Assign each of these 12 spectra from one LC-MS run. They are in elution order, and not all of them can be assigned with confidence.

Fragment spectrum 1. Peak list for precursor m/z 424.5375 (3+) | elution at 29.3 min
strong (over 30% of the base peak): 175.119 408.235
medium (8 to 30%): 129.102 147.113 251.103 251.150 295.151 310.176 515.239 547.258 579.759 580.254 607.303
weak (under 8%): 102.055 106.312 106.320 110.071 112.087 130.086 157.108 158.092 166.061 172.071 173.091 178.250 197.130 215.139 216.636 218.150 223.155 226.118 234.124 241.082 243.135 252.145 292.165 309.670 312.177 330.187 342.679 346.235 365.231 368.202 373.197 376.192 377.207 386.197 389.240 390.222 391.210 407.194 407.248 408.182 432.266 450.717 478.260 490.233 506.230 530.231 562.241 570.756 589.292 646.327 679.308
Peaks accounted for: 175.12 -> y1, 432.27 -> y3, 216.64 -> y3^2+, 342.68 -> y5^2+, 386.20 -> y6^2+, 450.72 -> y7^2+, 515.24 -> y8^2+, 579.76 -> y9^2+, 243.14 -> b2, 157.11 -> y1-H2O, 158.09 -> y1-NH3, 506.23 -> y8-H2O^2+, 570.76 -> y9-H2O^2+, 215.14 -> a2, 102.06 -> immonium E, 110.07 -> immonium H, 112.09 -> immonium R-NH3
Call: IEEESHDTRR
Confidence: confident
Other candidates: none in contention
Monoisotopic mass: 1270.5902 Da
Backbone bonds with an ion: 7 of 9
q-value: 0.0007
Order taken from the database: H6-D7, T8-R9

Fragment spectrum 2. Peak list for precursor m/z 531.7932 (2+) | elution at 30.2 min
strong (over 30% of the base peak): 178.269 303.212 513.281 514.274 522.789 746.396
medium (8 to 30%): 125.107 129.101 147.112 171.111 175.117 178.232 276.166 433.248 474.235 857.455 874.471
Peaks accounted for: -
Call: none found

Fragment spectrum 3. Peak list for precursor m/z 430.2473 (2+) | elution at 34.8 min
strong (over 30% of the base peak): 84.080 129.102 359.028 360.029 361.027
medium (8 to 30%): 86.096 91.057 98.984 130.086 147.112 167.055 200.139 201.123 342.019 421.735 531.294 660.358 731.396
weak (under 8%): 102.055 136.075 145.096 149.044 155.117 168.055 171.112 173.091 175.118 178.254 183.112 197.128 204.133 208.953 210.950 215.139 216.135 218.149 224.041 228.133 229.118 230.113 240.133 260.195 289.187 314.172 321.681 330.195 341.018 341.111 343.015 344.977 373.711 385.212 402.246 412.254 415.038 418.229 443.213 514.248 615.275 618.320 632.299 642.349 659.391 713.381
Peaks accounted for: 147.11 -> y1, 218.15 -> y2, 289.19 -> y3, 418.23 -> y4, 660.36 -> y6, 731.40 -> y7, 200.14 -> b2, 642.35 -> b6, 321.68 -> b6^2+, 713.38 -> b7, 129.10 -> y1-H2O, 130.09 -> y1-NH3, 201.12 -> y2-NH3, 183.11 -> b2-NH3, 421.74 -> prec-NH3^2+, 314.17 -> int AEL, 443.21 -> int AELE, 84.08 -> immonium K-NH3, 86.10 -> immonium L/I, 102.06 -> immonium E
Call: KAELEAAK
Confidence: fairly confident
Other candidates: none in contention
Monoisotopic mass: 858.4811 Da
Backbone bonds with an ion: 6 of 7
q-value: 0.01
Order taken from the database: E3-L4

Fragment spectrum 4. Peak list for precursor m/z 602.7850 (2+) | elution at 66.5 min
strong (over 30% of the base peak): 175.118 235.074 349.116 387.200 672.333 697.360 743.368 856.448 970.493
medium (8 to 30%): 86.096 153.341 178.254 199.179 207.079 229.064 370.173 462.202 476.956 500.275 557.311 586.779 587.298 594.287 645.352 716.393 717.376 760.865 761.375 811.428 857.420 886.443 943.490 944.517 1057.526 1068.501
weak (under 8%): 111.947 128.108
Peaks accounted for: -
Call: no peptide assigned

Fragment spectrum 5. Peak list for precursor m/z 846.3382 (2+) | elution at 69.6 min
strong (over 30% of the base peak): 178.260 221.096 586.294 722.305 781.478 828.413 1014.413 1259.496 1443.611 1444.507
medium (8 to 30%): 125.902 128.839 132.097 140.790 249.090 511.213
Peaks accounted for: 1014.41 -> y9, 1259.50 -> y11, 1443.61 -> y13, 722.31 -> y13^2+, 249.09 -> b2, 221.10 -> a2
Call: M(ox)TPSNMDDNTSGFMK
Confidence: tentative
Other candidates: none in contention

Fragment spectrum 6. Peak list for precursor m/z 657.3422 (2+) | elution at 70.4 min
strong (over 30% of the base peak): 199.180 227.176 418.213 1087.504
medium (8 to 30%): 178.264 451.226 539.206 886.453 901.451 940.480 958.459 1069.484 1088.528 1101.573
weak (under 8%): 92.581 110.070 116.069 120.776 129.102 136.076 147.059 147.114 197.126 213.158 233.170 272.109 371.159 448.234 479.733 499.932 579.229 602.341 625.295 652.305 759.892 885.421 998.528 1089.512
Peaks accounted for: 147.11 -> y1, 418.21 -> y3, 602.34 -> y5, 901.45 -> y8, 451.23 -> y8^2+, 958.46 -> y9, 479.73 -> y9^2+, 1087.50 -> y10, 227.18 -> b2, 129.10 -> y1-H2O, 1069.48 -> y10-H2O, 199.18 -> a2, 371.16 -> int EGPS
Call: LIEGPSDAIPC[+71.0371]K
Confidence: fairly confident
Other candidates: none in contention

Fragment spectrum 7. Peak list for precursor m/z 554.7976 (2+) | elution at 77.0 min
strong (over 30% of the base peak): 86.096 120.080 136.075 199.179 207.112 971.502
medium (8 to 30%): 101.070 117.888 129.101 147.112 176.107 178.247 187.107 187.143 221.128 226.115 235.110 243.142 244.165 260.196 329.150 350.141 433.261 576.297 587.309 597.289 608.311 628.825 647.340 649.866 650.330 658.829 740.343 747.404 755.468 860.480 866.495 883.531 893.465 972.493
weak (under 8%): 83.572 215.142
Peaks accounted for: -
Call: no peptide assigned

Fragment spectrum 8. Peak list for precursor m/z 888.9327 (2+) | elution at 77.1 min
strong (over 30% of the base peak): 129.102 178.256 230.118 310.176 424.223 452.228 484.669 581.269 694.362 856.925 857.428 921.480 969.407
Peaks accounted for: 310.18 -> y2, 424.22 -> y3, 452.23 -> b5, 581.27 -> b6, 694.36 -> b7, 921.48 -> b9, 129.10 -> y1-H2O
Call: GLSGHELNLGM(ox)DINYK
Confidence: fairly confident
Other candidates: none in contention
Monoisotopic mass: 1775.8512 Da
Backbone bonds with an ion: 6 of 15
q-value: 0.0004
Order taken from the database: G1-H5, N8-L9, G10-I13, Y15-K16

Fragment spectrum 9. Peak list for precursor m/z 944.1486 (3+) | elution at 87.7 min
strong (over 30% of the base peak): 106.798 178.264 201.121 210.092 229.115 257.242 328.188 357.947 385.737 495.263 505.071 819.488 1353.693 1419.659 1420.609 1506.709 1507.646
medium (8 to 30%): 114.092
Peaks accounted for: -
Call: none found

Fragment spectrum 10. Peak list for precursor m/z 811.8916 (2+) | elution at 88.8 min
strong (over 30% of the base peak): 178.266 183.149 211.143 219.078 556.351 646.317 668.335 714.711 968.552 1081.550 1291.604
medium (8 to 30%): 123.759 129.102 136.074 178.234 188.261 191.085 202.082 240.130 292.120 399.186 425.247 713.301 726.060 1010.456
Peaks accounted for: 1010.46 -> y9, 1291.60 -> y12, 646.32 -> y12^2+, 219.08 -> b2, 129.10 -> y1-H2O, 191.09 -> a2
Call: SMIPLADM(ox)LNADTSK
Confidence: tentative
Other candidates: none in contention

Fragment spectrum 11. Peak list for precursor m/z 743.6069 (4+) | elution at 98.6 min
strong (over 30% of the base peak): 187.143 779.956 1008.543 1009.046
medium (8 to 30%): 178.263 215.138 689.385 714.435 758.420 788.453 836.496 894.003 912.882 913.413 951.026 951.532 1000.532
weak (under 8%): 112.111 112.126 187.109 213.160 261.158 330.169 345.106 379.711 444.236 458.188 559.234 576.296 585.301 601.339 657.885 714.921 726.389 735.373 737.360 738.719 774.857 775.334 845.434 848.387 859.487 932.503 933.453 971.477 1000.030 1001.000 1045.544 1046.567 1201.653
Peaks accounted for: 261.16 -> y2, 576.30 -> y5, 689.39 -> y6, 788.45 -> y7, 859.49 -> y8, 215.14 -> b2, 444.24 -> y4-NH3, 187.14 -> a2
Call: TLYHNLEFHYNDFESTTAVLDSINK
Confidence: fairly confident
Other candidates: none in contention
Monoisotopic mass: 2970.4036 Da
Backbone bonds with an ion: 6 of 24
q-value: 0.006
Order taken from the database: T1-L2, Y3-T17, D21-I23, N24-K25

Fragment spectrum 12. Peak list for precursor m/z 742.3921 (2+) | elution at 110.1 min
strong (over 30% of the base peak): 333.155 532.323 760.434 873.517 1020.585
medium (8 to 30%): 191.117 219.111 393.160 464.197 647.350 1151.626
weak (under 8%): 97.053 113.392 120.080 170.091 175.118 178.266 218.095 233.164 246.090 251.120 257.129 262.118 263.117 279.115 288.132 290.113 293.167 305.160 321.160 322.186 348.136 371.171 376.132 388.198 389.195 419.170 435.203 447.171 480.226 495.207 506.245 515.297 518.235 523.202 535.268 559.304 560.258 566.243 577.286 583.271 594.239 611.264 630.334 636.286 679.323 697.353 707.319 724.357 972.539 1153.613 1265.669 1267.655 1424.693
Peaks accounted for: 175.12 -> y1, 322.19 -> y2, 532.32 -> y4, 647.35 -> y5, 760.43 -> y6, 873.52 -> y7, 1020.59 -> y8, 1151.63 -> y9, 1265.67 -> y10, 219.11 -> b2, 333.16 -> b3, 464.20 -> b4, 611.26 -> b5, 515.30 -> y4-NH3, 447.17 -> b4-NH3, 594.24 -> b5-NH3, 707.32 -> b6-NH3, 191.12 -> a2, 305.16 -> a3, 583.27 -> a5, 218.10 -> int NM-CO, 246.09 -> int NM, 251.12 -> int MF-CO, 262.12 -> int FN, 279.12 -> int MF, 393.16 -> int FNM, 506.25 -> int NMFI, 120.08 -> immonium F
Call: AFNMFILDPIFR
Confidence: confident
Other candidates: none in contention
Monoisotopic mass: 1482.7693 Da
Backbone bonds with an ion: 9 of 11
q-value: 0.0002
Order taken from the database: A1-F2, P9-I10

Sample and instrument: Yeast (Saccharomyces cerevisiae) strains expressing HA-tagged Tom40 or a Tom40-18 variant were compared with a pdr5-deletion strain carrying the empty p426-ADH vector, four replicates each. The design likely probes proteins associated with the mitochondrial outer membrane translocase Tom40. Sample conditions: organism: Saccharomyces cerevisiae. The digesting enzyme was trypsin. Fragmented using HCD.